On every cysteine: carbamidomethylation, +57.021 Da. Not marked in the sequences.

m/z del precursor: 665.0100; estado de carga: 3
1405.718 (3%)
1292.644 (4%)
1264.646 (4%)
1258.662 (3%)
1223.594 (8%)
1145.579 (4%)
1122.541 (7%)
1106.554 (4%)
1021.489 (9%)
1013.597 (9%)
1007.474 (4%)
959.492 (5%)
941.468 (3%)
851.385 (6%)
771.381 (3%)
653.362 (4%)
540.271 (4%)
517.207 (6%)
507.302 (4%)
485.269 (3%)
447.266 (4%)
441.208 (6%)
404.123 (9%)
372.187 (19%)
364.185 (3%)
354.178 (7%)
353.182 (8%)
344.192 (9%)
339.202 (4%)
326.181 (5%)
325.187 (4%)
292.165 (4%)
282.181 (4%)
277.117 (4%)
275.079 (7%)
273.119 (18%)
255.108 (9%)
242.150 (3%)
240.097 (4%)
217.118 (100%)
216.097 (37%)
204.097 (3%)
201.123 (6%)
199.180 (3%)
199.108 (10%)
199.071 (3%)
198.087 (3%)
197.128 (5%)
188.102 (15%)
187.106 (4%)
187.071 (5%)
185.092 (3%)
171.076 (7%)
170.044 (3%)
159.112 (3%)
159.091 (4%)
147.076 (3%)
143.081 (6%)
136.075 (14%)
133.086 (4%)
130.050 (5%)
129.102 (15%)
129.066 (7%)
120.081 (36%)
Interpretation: NTGVISVVTTGLDRESFPT (0.99)
Formula: C86H141N23O31; Calculated monoisotopic mass: 1992.0164 Da; Precursor error: -4.1 ppm; Backbone bonds with an ion: 10 of 18; Protein: Cadherin-1 (CDH1, P12830); Species: Homo sapiens; Observed mass: 1992.008 Da; Order not fixed by the main ion series: N1-T2, S6-V8, G11-L12, D13-S16, P18-T19
Identified fragments: 217.118 is y2 | 364.185 is y3 | 851.385 is y7 | 1021.489 is y9 | 1122.541 is y10 | 1223.594 is y11 | 216.097 is b2 | 273.119 is b3 | 372.187 is b4 | 485.269 is b5 | 199.108 is y2-H2O | 198.087 is b2-H2O | 199.071 is b2-NH3 | 255.108 is b3-H2O | 354.178 is b4-H2O | 653.362 is b7-H2O | 188.102 is a2 | 344.192 is a4 | 159.112 is int(SV-CO) | 187.106 is int(SV) | 201.123 is int(IS) | 120.081 is imm. F

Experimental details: The sample originates from Homo sapiens. Recorded for this sample: material: urine; clinical group: healthy; extract: protein fraction (ultrafiltration retentate, digested); fraction: fraction 3-5; method: LC-MS/MS, Q Exactive. Acquired with HCD fragmentation.